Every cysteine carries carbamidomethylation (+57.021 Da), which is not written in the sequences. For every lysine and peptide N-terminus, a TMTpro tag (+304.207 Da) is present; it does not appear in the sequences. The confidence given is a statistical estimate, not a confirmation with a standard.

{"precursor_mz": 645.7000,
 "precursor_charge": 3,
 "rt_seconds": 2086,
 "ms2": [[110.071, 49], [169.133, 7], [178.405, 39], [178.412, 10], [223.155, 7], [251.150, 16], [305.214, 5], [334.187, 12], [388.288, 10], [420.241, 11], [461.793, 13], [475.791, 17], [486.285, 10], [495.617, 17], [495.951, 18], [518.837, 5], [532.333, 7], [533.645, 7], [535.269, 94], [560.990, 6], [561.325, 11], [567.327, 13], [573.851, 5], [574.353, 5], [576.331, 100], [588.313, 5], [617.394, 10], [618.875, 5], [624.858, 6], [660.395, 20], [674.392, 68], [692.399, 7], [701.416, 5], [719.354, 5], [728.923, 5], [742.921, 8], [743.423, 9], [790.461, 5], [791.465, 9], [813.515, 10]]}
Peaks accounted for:
m/z 576.331: b5 2+
m/z 535.269: b2
m/z 674.392: b7 2+
m/z 110.071: immonium H
m/z 251.150: int HL
m/z 567.327: b5-H2O 2+
m/z 334.187: int PVH
m/z 420.241: b1
m/z 813.515: int PSKPV
m/z 617.394: int PSK
m/z 743.423: b8 2+ M+1
m/z 742.921: b8 2+
m/z 692.399: y10-NH3 2+
m/z 223.155: int HL-CO
m/z 624.858: b6 2+
m/z 588.313: y5
m/z 305.214: whole tag
m/z 790.461: b9-H2O 2+
m/z 719.354: b4
Proposed peptide: DDPSKPVHLTAF [0.99]
Mods: only the fixed ones; Formula: C76[13C]14H141N17[15N]4O25; Calculated monoisotopic mass: 1934.0759 Da; Mass error: +1.2 ppm; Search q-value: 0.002; Source protein: Large ribosomal subunit protein uL3 (RPL3, P39023); Organism: Homo sapiens

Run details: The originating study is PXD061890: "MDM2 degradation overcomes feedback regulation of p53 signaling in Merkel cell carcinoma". Species: Homo sapiens. Proteins were cut into peptides with trypsin. Fragmentation: HCD; instrument: Orbitrap Fusion Lumos.